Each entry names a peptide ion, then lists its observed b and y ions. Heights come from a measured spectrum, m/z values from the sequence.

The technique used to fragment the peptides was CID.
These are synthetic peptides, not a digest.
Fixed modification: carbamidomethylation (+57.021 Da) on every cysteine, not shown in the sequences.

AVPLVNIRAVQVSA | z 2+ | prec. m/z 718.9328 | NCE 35
276.155/2.0 = y3
381.250/1.0 = b4
404.214/5.0 = y4
480.318/3.0 = b5
503.282/1.0 = y5
517.329/1.0 = b10 2+
574.320/2.0 = y6
581.359/21.0 = b11 2+
594.361/2.0 = b6
630.893/49.0 = b12 2+
633.880/100.0 = y12 2+
674.409/23.0 = b13 2+
707.445/3.0 = b7
730.421/4.0 = y7
843.505/2.0 = y8
863.546/4.0 = b8
934.583/2.0 = b9
957.548/5.0 = y9
1033.652/15.0 = b10
1056.616/2.0 = y10
1161.710/7.0 = b11
1260.779/1.0 = b12
1266.753/2.0 = y12

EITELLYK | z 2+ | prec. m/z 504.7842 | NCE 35
147.113/7.0 = y1
243.134/9.0 = b2
310.176/99.0 = y2
333.197/1.0 = y5 2+
344.182/9.0 = b3
383.721/62.0 = y6 2+
423.260/100.0 = y3
440.263/4.0 = y7 2+
473.224/8.0 = b4
536.344/97.0 = y4
586.308/2.0 = b5
665.387/83.0 = y5
699.392/4.0 = b6
766.435/53.0 = y6
862.456/3.0 = b7

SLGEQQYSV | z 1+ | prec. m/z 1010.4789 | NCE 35
368.182/4.0 = y3
387.187/2.0 = b4
496.240/9.0 = y4
515.246/11.0 = b5
624.299/12.0 = y5
643.305/32.0 = b6
753.341/7.0 = y6
806.368/100.0 = b7
810.363/14.0 = y7
893.400/77.0 = b8